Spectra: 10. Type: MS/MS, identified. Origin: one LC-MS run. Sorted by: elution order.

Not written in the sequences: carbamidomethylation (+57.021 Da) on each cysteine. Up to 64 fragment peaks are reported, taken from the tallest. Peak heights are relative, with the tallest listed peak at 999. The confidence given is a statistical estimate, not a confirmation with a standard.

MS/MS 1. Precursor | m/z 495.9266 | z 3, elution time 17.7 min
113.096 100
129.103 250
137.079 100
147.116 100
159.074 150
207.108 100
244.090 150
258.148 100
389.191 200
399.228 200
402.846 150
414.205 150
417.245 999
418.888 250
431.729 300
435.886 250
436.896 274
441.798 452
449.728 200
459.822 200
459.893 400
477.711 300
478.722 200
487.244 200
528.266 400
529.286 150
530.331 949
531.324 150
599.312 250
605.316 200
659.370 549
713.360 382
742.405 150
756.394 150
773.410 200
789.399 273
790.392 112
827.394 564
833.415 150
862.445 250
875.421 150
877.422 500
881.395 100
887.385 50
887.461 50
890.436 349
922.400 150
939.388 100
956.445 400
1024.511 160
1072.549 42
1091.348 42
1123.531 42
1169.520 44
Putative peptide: RLEEANNELAAQK (almost certain)
Molecular formula: C61H104N20O23 | Calculated mass: 1484.7583 Da
Peak labels: 129.103 [y1-H2O], 244.090 [int. NE], 258.148 [y2-NH3], 399.228 [b3], 414.205 [b7^2], 417.245 [y4], 478.722 [b8^2], 530.331 [y5], 599.312 [b5], 659.370 [y6], 713.360 [b6], 756.394 [y7-NH3], 773.410 [y7], 827.394 [b7], 887.461 [y8], 956.445 [b8], 1123.531 [b10-NH3]

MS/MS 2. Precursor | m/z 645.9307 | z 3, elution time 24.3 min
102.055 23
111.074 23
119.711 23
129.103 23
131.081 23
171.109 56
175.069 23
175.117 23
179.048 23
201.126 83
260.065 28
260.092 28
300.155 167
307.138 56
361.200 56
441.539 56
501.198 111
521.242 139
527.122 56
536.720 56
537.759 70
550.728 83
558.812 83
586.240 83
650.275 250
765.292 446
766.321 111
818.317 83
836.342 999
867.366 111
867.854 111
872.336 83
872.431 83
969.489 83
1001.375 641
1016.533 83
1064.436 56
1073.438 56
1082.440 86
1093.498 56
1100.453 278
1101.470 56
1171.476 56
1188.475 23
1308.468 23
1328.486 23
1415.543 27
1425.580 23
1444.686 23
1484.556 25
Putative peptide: DSDGRPDEEVADECWR (almost certain)
Molecular formula: C77H114N24O33S | Calculated mass: 1934.7701 Da
Peak labels: 102.055 [imm E], 175.069 [a2], 175.117 [y1], 300.155 [int. EVA], 361.200 [y2], 501.198 [b9^2], 550.728 [b10^2], 586.240 [b11^2], 650.275 [y4], 765.292 [y5], 818.317 [y6-H2O], 836.342 [y6], 867.366 [y14^2], 872.336 [b8], 1001.375 [b9], 1064.436 [y8], 1082.440 [b10-H2O], 1100.453 [b10], 1171.476 [b11], 1415.543 [b13]

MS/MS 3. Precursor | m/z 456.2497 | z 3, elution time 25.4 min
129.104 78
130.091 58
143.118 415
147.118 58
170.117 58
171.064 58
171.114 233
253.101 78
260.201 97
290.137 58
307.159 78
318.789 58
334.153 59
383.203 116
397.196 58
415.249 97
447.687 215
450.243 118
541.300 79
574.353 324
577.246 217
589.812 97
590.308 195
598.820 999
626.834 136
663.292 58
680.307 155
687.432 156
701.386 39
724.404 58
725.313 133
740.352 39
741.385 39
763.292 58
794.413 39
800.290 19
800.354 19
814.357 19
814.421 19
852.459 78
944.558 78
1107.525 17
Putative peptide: GIDHQELTNVIK (almost certain)
Molecular formula: C59H99N17O20 | Calculated mass: 1365.7252 Da
Peak labels: 129.104 [y1-H2O], 143.118 [a2], 171.114 [b2], 260.201 [y2], 397.196 [b7^2], 450.243 [parent-H2O^3], 541.300 [y9^2], 574.353 [y5], 589.812 [y10-H2O^2], 590.308 [y10-NH3^2], 598.820 [y10^2], 680.307 [b6], 687.432 [y6], 944.558 [y8], 1107.525 [b10]

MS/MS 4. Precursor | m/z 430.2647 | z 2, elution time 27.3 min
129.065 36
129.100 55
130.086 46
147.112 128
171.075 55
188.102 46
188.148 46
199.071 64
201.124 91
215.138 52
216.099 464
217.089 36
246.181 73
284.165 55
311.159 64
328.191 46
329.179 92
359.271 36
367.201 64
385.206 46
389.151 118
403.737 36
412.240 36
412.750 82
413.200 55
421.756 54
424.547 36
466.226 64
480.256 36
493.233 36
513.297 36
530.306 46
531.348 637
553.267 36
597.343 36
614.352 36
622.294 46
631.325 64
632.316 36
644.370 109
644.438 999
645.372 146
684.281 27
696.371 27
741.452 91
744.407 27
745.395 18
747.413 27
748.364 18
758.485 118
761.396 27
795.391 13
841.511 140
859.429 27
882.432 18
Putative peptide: TNLTALVK (almost certain)
Molecular formula: C38H70N10O12 | Calculated mass: 858.5175 Da
Peak labels: 130.086 [y1-NH3], 147.112 [y1], 188.102 [a2], 199.071 [b2-NH3], 215.138 [int. LT], 216.099 [b2], 246.181 [y2], 329.179 [b3], 359.271 [y3], 413.200 [b4-NH3], 421.756 [parent-NH3^2], 531.348 [y5], 614.352 [b6], 644.438 [y6], 741.452 [y7-NH3], 758.485 [y7]

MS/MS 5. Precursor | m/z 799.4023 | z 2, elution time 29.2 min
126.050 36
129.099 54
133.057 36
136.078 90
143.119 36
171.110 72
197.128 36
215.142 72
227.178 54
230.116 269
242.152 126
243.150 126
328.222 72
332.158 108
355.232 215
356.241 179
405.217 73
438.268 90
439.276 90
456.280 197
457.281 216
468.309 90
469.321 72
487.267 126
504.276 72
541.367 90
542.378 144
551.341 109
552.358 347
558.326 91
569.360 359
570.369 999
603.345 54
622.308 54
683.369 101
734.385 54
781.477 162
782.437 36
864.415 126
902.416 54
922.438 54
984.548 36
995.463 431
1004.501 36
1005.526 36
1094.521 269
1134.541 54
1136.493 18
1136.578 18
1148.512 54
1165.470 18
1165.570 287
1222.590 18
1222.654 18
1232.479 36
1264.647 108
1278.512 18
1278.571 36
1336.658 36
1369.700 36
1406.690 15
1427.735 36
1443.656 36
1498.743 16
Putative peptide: VAYVAVMQNVSSSSR (almost certain)
Molecular formula: C67H112N20O23S | Calculated mass: 1596.7930 Da
Peak labels: 136.078 [imm Y], 143.119 [a2], 171.110 [b2], 332.158 [y3-NH3], 504.276 [b5], 603.345 [b6], 622.308 [y6], 734.385 [b7], 864.415 [y8], 995.463 [y9], 1094.521 [y10], 1165.570 [y11], 1264.647 [y12], 1336.658 [b13], 1498.743 [y14]

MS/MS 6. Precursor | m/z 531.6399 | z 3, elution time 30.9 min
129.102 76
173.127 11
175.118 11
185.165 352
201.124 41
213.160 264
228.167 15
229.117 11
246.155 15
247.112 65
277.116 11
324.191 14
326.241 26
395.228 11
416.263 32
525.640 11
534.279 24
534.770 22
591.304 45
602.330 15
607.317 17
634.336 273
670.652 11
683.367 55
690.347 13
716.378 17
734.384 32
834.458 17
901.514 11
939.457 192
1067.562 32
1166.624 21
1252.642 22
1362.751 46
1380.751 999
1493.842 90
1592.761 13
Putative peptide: VLLTVKPQYAFGEK (highly likely)
Molecular formula: C76H121N17O20 | Calculated mass: 1591.8974 Da
Peak labels: 129.102 [y1-H2O], 173.127 [int. TV-CO], 185.165 [a2], 201.124 [int. TV], 213.160 [b2], 326.241 [b3], 525.640 [parent-H2O^3], 534.279 [y9^2], 634.336 [y11^2], 939.457 [y8], 1067.562 [y9], 1166.624 [y10], 1362.751 [y12-H2O], 1380.751 [y12], 1493.842 [y13]

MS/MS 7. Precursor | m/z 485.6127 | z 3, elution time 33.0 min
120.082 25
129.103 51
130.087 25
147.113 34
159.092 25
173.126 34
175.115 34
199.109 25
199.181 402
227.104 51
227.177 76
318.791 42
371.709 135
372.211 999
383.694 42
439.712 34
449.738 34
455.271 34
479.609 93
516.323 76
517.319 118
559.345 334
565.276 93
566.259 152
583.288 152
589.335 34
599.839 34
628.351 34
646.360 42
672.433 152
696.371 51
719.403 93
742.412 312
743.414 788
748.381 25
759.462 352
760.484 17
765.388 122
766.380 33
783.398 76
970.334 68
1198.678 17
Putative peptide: QKPGGDISLGELLK (highly likely)
Molecular formula: C64H111N17O21 | Calculated mass: 1453.8140 Da
Peak labels: 129.103 [y1-H2O], 130.087 [y1-NH3], 147.113 [y1], 383.694 [b8-NH3^2], 479.609 [parent-H2O^3], 559.345 [y5], 565.276 [b6-H2O], 566.259 [b6-NH3], 583.288 [b6], 599.839 [y12^2], 646.360 [b13-NH3^2], 672.433 [y6], 696.371 [b7], 759.462 [y7], 765.388 [b8-H2O], 766.380 [b8-NH3], 783.398 [b8], 1198.678 [y12]

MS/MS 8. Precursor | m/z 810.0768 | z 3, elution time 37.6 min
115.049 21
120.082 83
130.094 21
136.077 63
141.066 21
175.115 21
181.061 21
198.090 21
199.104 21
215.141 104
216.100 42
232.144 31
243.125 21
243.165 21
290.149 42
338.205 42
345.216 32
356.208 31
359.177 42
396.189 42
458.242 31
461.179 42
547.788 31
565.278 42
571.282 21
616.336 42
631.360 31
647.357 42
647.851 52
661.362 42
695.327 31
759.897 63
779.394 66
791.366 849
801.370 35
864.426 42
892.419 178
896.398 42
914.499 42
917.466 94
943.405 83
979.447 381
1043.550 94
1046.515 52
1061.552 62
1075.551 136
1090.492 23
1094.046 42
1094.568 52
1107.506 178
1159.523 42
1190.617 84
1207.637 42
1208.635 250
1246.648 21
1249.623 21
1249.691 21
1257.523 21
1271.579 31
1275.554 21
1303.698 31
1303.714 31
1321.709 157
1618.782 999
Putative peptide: ELLATHPGLEFLQSTPEFQDR (highly likely)
Molecular formula: C109H166N28O35 | Calculated mass: 2427.2070 Da
Peak labels: 120.082 [imm F], 198.090 [int. QS-H2O], 215.141 [a2], 216.100 [int. QS], 290.149 [y2], 338.205 [b3-H2O], 396.189 [y6^2], 565.278 [y4], 647.357 [b6-H2O], 661.362 [b12^2], 759.897 [b14-H2O^2], 791.366 [y6], 892.419 [y7], 914.499 [b9-H2O], 979.447 [y8], 1043.550 [b10-H2O], 1061.552 [b10], 1090.492 [y9-NH3], 1107.506 [y9], 1190.617 [b11-H2O], 1208.635 [b11], 1303.698 [b12-H2O], 1321.709 [b12]

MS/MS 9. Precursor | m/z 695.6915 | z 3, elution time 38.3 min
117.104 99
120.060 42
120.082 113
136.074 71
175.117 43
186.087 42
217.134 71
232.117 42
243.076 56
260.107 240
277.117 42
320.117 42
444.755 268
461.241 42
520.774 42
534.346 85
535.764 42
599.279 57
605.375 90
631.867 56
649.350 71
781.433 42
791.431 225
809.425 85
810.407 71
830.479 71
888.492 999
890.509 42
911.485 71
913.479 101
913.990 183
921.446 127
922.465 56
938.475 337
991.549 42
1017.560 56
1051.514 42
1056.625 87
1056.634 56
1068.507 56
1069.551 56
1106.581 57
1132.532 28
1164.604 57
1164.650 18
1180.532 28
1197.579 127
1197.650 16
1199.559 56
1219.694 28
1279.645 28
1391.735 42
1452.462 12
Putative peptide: VCPSHILNFEPGEAFIVR (highly likely)
Molecular formula: C95H145N25O26S | Calculated mass: 2084.0513 Da
Peak labels: 120.082 [imm F], 175.117 [y1], 260.107 [b2], 277.117 [int. FE], 444.755 [y8^2], 461.241 [b8^2], 534.346 [y4], 599.279 [b10^2], 605.375 [y5], 791.431 [y7], 888.492 [y8], 913.479 [y16^2], 921.446 [b8], 1051.514 [b9-NH3], 1164.604 [y10], 1180.532 [b10-NH3], 1197.579 [b10], 1391.735 [y12]

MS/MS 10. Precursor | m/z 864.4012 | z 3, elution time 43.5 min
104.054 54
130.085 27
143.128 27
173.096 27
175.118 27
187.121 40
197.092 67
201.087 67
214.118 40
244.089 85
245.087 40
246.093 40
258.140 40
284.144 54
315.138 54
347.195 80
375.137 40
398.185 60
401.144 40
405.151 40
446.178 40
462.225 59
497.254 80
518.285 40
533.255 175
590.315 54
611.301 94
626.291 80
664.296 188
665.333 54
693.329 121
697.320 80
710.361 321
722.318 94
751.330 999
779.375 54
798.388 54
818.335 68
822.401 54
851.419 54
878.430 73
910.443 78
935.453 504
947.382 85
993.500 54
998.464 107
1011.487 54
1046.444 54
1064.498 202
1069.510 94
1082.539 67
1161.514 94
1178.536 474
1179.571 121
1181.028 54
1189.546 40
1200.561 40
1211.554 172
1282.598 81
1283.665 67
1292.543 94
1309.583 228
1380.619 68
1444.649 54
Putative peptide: VNPWNVEATAEAMNEAISMADAEK (almost certain)
Molecular formula: C109H171N29O40S2 | Calculated mass: 2590.1680 Da
Peak labels: 104.054 [imm M], 130.085 [y1-NH3], 197.092 [b2-NH3], 201.087 [int. EA], 214.118 [b2], 246.093 [int. MN], 258.140 [y2-H2O], 347.195 [y3], 375.137 [int. MNE], 398.185 [int. NPW], 462.225 [y4], 497.254 [b4], 533.255 [y5], 611.301 [b5], 626.291 [int. PWNVE], 664.296 [y6], 693.329 [b6-NH3], 710.361 [b6], 751.330 [y7], 910.443 [b8], 935.453 [y9], 1011.487 [b9], 1064.498 [y10], 1082.539 [b10], 1161.514 [y11-NH3], 1178.536 [y11], 1181.028 [y22-NH3^2], 1189.546 [y22^2], 1211.554 [b11], 1282.598 [b12], 1292.543 [y12-NH3], 1309.583 [y12], 1380.619 [y13]

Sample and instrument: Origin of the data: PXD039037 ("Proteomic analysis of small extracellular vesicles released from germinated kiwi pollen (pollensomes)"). Organism of origin: Actinidia chinensis. Recorded for this sample: material: extracellular vesicles from pollen; treatment: germinated pollen; medium: germination medium (10% sucrose, boric acid, calcium nitrate). Digestion of the proteins employed trypsin. Instrument of acquisition: TripleTOF 6600.